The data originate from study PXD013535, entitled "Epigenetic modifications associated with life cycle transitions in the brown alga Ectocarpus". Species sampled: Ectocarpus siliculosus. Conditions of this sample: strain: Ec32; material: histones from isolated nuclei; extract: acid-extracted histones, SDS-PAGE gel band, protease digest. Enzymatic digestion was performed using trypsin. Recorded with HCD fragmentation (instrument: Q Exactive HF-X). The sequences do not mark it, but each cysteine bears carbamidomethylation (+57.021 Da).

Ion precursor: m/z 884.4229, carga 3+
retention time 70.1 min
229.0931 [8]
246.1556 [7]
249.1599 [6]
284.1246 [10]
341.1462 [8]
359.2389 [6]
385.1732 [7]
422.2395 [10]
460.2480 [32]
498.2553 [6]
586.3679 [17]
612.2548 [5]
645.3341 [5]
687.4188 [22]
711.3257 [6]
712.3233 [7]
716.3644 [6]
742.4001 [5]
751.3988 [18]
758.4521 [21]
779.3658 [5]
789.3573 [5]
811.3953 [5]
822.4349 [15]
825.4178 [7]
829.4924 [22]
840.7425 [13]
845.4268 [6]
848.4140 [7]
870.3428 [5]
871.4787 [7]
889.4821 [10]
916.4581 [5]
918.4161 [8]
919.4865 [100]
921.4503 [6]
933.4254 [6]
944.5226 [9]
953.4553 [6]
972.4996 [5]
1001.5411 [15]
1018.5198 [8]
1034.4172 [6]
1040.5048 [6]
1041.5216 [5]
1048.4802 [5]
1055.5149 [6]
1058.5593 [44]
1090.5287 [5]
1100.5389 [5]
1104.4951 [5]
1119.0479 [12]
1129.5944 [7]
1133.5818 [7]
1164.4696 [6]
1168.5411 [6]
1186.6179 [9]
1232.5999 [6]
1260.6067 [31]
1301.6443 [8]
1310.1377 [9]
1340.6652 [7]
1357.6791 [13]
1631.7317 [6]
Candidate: GGNSAGNSGNAFFIGNGAGGDAATGGIIAR (fairly high)
Molecular formula: C110H171N37O40; Monoisotopic mass: 2650.2484 Da; Mass error: -0.6 ppm; Intensity explained: 37%; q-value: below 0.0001; Protein: SPX domain-containing protein (Esi_0070_0005, D8LS38); Position in protein: 36-65; Species: Ectocarpus siliculosus; Residues whose order the peaks leave open: G1-N3, S4-F12, F13-I14, G15-N16, G25-I27, A29-R30
Interpreted peaks: 246.16: y2 | 359.24: y3 | 586.37: y6 | 687.42: y7 | 758.45: y8 | 829.49: y9 | 944.52: y10 | 1001.54: y11 | 1058.56: y12 | 1129.59: y13 | 1186.62: y14 | 1357.68: y16 | 229.09: b3 | 1034.42: b12 | 1041.52: y12-NH3 | 1340.67: y16-NH3 | 1260.61: y28-NH3++ | 870.34: b11-NH3 | 1164.47: b13-NH3